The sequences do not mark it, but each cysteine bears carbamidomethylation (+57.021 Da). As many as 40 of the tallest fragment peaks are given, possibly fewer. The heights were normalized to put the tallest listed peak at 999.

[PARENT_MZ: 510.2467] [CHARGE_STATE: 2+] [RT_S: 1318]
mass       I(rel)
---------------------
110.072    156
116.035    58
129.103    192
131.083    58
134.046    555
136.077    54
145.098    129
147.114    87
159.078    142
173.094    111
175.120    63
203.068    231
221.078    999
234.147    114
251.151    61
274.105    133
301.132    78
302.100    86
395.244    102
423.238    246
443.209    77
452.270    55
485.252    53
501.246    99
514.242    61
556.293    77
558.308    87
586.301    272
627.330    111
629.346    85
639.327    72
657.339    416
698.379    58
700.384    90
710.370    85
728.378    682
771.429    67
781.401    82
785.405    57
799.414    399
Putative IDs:
  TALHYAAASD	99%
Mods: none
Molecular formula: C44H66N12O16
Monoisotopic mass: 1018.4720 Da
Mass error: +6.7 ppm
Bonds covered: 7 of 9
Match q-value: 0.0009
Residues the ladder does not order: T1-A2, L3-H4
Fragment ions: 110.072: Imm-H | 116.035: y1-18 | 131.083: int AS-28 | 134.046: y1 | 136.077: Imm-Y | 145.098: a2 | 159.078: int AS | 173.094: b2 | 203.068: y2-18 | 221.078: y2 | 251.151: int LH | 274.105: y3-18 | 301.132: int HY | 395.244: a4 | 423.238: b4 | 443.209: int HYAA | 485.252: int ALHY | 501.246: p-18^2+ | 558.308: a5 | 586.301: b5 | 629.346: a6 | 639.327: b6-18 | 657.339: b6 | 700.384: a7 | 710.370: b7-18 | 728.378: b7 | 771.429: a8 | 781.401: b8-18 | 799.414: b8

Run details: Sample details: run type: standard; material: synthetic tryptic peptide pool. Measured on Orbitrap Fusion ETD (HCD). No biological sample was used; the peptides were synthesised.